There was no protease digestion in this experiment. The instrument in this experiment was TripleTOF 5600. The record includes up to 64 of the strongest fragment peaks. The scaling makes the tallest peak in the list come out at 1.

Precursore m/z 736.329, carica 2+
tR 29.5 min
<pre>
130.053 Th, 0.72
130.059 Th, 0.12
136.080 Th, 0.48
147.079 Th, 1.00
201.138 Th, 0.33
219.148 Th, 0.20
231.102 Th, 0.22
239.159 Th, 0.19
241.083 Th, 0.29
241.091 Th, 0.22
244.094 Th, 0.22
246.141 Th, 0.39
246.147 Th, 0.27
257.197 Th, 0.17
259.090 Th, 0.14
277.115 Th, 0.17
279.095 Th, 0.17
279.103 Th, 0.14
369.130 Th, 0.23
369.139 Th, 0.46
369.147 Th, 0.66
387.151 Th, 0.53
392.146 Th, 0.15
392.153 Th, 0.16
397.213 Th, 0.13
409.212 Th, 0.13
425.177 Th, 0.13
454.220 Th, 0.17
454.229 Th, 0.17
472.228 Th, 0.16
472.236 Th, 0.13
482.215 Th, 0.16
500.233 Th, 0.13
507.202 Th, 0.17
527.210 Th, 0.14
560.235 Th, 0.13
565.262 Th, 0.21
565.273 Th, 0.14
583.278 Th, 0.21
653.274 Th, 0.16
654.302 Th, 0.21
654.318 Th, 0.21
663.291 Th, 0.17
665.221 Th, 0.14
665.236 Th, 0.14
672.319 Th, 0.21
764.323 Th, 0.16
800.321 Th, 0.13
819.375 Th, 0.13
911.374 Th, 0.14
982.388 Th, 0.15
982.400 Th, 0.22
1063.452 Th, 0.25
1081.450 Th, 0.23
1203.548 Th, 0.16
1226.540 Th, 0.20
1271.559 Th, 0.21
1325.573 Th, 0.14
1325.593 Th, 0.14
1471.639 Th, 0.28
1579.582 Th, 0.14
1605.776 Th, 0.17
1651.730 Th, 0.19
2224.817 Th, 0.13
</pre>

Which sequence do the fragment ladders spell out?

Charge 2+ and m/z 736.329 put the neutral mass of the precursor at 1470.643 Da.

y ladder, starting at 19.018 for water plus a proton, read from the C-terminus:
y1 147.079: +128.061 = Q
y2 246.147: +99.068 = V
y3 409.212: +163.065 = Y
y5 653.274: +244.062 = a gap that could be D + E
Taking the last y ion from MH+ leaves 818.38 = residues left unassigned

b series | from N-terminus | start H+ (1.007):
b2 259.090: +258.083 = possibly E + E
b3 387.151: +128.061 = Q
b4 500.233: +113.082 = L/I
b6 672.319: +172.086 = a gap that could be A + T
b7 819.375: +147.056 = F
b9 1063.452: +244.077 = a gap that could be D + E, or M(+15.99) + P
b11 1325.593: +262.141 = a gap that could be V + Y
Last b -> MH+ - H2O (whole peptide): 128.05 = Q

So far the sequence reads [258.083 Da]QL[172.086 Da]F[244.077 Da]YVQ, with masses in place of the unread parts. Any L could be I.

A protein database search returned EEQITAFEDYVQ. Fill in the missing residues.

258.083: EE, 258.085 by calculation
172.086: TA, 172.085 by calculation
244.077: ED, 244.070 by calculation
Whole peptide: calculated 1470.651 Da, measured 1470.643.

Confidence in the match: 99%
Ions assigned:
147.079  y1
231.102  a2
241.083  b2-H2O
246.147  y2
259.090  b2
369.139  b3-H2O
387.151  b3
392.146  internal FED
409.212  y3
482.215  b4-H2O
500.233  b4
507.202  y4-NH3
583.278  b5-H2O
653.274  y5
654.302  b6-H2O
672.319  b6
819.375  b7
1063.452  b9
1226.540  b10
1325.593  b11